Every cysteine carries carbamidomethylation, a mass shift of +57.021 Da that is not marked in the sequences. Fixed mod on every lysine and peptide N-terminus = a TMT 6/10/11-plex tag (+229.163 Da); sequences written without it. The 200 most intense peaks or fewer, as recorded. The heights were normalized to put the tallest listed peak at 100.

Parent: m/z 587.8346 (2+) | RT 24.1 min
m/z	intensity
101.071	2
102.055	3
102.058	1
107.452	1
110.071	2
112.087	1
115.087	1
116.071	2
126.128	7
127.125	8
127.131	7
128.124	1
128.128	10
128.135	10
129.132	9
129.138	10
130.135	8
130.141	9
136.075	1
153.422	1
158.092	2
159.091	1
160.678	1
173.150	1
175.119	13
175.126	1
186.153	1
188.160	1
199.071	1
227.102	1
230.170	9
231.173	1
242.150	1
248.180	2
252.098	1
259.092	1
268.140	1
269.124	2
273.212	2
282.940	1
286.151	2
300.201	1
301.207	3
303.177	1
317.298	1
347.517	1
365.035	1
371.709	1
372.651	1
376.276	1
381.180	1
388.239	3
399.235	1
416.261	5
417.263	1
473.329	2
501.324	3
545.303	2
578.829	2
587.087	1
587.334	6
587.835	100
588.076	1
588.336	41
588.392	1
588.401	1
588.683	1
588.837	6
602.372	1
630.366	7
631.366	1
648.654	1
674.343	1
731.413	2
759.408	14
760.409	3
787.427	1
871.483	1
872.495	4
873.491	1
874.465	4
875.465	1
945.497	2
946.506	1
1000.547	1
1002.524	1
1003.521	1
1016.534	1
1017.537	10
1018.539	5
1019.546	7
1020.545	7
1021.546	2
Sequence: ASIEEIQR [confident, 99%]
Modified residues: only the fixed ones | Mass error: -0.8 ppm | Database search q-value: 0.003 | Protein: Carnitine O-acetyltransferase (A0A3S7SHI6) | Observed mass: 1173.655 Da
Explained peaks: prec^2+ (587.84), prec^2+ isotope (588.34), b5 (759.41), y1 (175.12), reporter (128.13), reporter (128.14), reporter (129.14), reporter (130.14), reporter (129.13), cleaved tag (230.17), reporter (130.14), reporter (127.13), reporter (127.13), reporter (126.13), b4 (630.37), y3 (416.26), b6 (872.50), y7 (874.47), b1 (301.21), immonium E (102.06), b3 (501.32), b2 (388.24), b5 isotope (760.41), y4 (545.30), y2-NH3 (286.15), a3 (473.33), immonium Q (101.07), prec-H2O^2+ (578.83), a1 (273.21), y1-NH3 (158.09), a5 (731.41), y6 (787.43), y5 (674.34), b7 (1000.55), cleaved tag isotope (231.17), b4 isotope (631.37), b6 isotope (873.49), a4 (602.37), y2 (303.18), y3 isotope (417.26), internal-IQ (242.15), y7 isotope (875.47), internal-EE (259.09), reporter (128.12), y3-NH3 (399.24), immonium R-NH3 (112.09)

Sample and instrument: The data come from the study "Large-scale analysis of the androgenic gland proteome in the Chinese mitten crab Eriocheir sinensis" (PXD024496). Sample: Eriocheir sinensis. Androgenic glands ground in liquid nitrogen, sonicated in lysis buffer, proteins digested; peptides likely fractionated and analysed by LC-MS/MS on a Q Exactive HF. Sample details: material: androgenic gland. Digest: trypsin. Note that the data were acquired on Q Exactive HF with HCD fragmentation.